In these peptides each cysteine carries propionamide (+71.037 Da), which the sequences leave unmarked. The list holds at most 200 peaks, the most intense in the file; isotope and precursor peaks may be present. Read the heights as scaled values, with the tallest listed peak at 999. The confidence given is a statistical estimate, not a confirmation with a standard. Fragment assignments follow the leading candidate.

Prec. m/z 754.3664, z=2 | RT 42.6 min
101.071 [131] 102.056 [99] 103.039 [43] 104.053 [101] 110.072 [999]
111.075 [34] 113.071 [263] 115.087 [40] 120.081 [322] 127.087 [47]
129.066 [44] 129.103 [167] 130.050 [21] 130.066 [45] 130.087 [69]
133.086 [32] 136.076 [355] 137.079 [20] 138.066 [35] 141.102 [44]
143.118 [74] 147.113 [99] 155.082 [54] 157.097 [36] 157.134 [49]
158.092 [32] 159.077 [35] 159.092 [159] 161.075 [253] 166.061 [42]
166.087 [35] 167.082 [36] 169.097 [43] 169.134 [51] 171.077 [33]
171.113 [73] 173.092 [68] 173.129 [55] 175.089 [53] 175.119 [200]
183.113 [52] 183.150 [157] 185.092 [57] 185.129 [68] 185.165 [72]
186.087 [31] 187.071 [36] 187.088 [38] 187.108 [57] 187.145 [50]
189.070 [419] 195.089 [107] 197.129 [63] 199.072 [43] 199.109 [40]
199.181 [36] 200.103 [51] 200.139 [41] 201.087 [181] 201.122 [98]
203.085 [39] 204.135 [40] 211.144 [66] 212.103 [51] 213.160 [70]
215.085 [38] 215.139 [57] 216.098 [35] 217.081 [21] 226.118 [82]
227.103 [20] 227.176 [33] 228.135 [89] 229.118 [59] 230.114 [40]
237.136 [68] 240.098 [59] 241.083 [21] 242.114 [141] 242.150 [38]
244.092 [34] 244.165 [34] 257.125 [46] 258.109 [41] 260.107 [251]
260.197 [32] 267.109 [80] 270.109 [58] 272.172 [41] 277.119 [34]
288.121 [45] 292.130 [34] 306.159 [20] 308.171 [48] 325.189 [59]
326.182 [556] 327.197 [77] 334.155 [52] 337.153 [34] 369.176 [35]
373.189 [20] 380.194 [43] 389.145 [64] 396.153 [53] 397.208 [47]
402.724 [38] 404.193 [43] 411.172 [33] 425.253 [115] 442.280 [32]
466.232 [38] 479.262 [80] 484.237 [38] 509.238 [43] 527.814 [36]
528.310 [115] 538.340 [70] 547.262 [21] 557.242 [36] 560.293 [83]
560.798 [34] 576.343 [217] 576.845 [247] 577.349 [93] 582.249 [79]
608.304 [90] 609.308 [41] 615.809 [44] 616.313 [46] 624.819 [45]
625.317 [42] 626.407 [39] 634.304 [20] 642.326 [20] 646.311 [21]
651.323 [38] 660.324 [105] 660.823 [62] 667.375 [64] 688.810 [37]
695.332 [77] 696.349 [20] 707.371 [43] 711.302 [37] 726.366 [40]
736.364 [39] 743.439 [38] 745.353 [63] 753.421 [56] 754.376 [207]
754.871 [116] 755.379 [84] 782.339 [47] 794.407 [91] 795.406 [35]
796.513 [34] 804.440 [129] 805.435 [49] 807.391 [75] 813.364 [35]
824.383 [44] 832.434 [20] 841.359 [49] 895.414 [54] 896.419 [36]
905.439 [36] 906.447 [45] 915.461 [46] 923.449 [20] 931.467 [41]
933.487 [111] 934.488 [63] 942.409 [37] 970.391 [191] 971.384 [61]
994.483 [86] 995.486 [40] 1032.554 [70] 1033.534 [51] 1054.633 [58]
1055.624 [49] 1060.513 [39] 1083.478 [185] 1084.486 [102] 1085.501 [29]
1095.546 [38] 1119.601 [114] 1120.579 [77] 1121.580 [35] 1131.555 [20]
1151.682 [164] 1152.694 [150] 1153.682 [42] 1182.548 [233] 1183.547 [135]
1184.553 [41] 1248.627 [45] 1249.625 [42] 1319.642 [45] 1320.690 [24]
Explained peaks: E immonium 102.056, M immonium 104.053, H immonium 110.072, H immonium isotope 111.075, a2 161.075, SV-H2O internal 169.097, y2-H2O 171.113, AE-CO internal 173.092, MA-CO internal 175.089, IV-CO internal 185.165, SV internal 187.108, b2 189.070, HG internal 195.089, ES-H2O internal 199.072, AE internal 201.087, VE-CO internal 201.122, MA internal 203.085, IV internal 213.160, ES internal 217.081, VE internal 229.118, VH internal 237.136, b3 260.107, EH internal 267.109, AES-H2O internal 270.109, AES internal 288.121, y3-H2O 308.171, y3 326.182, HEI internal 380.194, b4 389.145, EHE internal 396.153, y7 2+ 402.724, y4 425.253, HEIV internal 479.262, EHEI internal 509.238, y5 538.340, b6-H2O 557.242, y10 2+ 560.293, y10 2+ isotope 560.798, y11-H2O 2+ 615.809, y11-H2O 2+ isotope 616.313, y11 2+ 624.819, y11 2+ isotope 625.317, y12-H2O 2+ 651.323, y12 2+ 660.324, y12 2+ isotope 660.823, y6 667.375, b13 2+ 688.810, precursor-H2O 2+ 745.353, y7 804.440, b8 841.359, y8-H2O 915.461, y8 933.487, y8 isotope 934.488, b9 970.391, y9 1032.554, b10 1083.478, b10 isotope 1084.486, y10 1119.601, b11 1182.548, b11 isotope 1183.547, b11 2nd isotope 1184.553, y11 1248.627, y11 isotope 1249.625, y12 1319.642
Best candidate: GMAESVEHEIVHGL - 99%
Mods: none; Formula: C64H102N18O22S; Share of listed intensity explained: 45%; Bonds covered: 11 of 13; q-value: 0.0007; Precursor neutral mass: 1506.718 Da; Specificity: one end was not made by the enzyme

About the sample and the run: Digestion: trypsin. Acquired on Q Exactive.